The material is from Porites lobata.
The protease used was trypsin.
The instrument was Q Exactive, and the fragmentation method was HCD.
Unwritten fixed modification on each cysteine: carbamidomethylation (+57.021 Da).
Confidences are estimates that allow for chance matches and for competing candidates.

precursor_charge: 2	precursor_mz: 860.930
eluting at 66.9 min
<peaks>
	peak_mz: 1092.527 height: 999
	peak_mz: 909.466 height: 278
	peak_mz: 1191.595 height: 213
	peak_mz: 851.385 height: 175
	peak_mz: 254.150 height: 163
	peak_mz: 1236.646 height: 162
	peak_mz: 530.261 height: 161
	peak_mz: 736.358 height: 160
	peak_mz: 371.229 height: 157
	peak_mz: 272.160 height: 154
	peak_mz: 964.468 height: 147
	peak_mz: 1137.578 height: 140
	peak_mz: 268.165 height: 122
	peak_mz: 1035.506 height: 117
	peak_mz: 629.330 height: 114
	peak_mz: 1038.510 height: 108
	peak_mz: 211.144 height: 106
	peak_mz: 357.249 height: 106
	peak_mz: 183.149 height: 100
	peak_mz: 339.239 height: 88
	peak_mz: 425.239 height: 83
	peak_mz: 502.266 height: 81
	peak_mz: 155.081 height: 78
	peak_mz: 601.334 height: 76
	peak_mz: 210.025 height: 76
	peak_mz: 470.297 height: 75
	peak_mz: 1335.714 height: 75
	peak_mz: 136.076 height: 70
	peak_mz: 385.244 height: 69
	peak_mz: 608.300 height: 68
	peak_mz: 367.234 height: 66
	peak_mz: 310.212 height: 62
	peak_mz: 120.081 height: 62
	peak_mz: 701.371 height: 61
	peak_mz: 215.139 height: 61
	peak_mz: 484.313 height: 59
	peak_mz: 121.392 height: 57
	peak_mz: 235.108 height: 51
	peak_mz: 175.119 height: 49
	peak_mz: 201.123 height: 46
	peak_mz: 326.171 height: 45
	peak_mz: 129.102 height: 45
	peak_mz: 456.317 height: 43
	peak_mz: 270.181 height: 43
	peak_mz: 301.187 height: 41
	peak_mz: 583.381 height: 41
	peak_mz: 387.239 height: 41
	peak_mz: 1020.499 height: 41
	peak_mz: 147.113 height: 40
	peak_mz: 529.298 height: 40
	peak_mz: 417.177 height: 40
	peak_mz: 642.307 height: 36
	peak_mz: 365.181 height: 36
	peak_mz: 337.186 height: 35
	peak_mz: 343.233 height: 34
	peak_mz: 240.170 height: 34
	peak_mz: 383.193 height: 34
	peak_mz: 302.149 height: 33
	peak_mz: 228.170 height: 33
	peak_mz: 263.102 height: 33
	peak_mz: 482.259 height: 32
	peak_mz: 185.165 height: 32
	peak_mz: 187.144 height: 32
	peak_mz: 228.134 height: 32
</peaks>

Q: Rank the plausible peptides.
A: DFGPLVGAIDQGTSSTR
Conf.: very high, 99%

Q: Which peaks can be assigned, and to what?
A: 1092.53 is y11; 1191.60 is y12; 851.39 is y8; 530.26 is b5; 736.36 is y7; 964.47 is y9; 268.17 is internal GPL; 1035.51 is y10; 629.33 is b6; 211.14 is internal PL; 183.15 is internal PL-CO; 502.27 is a5; 155.08 is internal GP; 601.33 is a6; 608.30 is y6; 367.23 is internal GPLV; 310.21 is internal PLV; 120.08 is immonium F; 701.37 is y14^2+; 235.11 is a2; 175.12 is y1; 270.18 is internal LVG; 417.18 is b4; 302.15 is internal FGP; 263.10 is b2; 228.13 is internal VGA